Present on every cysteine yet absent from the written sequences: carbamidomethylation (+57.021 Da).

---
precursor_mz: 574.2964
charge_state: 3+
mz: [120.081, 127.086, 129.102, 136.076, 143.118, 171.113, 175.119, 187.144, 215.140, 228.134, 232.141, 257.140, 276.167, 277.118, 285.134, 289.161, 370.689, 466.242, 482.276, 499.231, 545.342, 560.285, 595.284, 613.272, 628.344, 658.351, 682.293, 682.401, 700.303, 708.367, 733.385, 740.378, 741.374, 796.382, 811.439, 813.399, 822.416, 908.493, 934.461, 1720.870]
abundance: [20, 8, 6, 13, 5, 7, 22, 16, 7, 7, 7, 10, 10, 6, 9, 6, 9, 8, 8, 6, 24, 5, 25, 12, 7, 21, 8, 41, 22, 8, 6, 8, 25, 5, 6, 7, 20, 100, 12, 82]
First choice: HFDVNSLPEHGTLVR
Conf.: near certain, 99%
Mods: none | Formula: C76H117N23O23 | Calculated mass: 1719.8693 Da | Intensity explained: 62% | Bond coverage: 9 of 14 | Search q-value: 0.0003
Peak assignments: y1 (175.119), y5 (545.342), y6 (682.401), y7 (811.439), y8 (908.493), b2 (285.134), b4 (499.231), b5 (613.272), b6 (700.303), b7 (813.399), b6-H2O (682.293), a2 (257.140), p (1720.870), int TL-CO (187.144), int TL (215.140), immonium F (120.081)

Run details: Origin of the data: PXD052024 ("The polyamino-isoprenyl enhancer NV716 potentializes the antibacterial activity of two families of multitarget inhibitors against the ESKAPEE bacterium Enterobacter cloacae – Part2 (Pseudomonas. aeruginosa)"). Species sampled: Pseudomonas aeruginosa BWHPSA046. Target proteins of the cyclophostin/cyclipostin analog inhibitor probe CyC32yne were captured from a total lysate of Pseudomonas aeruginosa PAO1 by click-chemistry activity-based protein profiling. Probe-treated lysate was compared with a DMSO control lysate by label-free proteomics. Sample details: strain: PAO1; material: total cell lysate; extract: streptavidin enrichment of desthiobiotin-clicked proteins. For digestion, trypsin was used. Tandem mass spectra were obtained on Q Exactive Plus. Processing: isotope clusters collapsed and converted to charge 1; other peaks left as measured.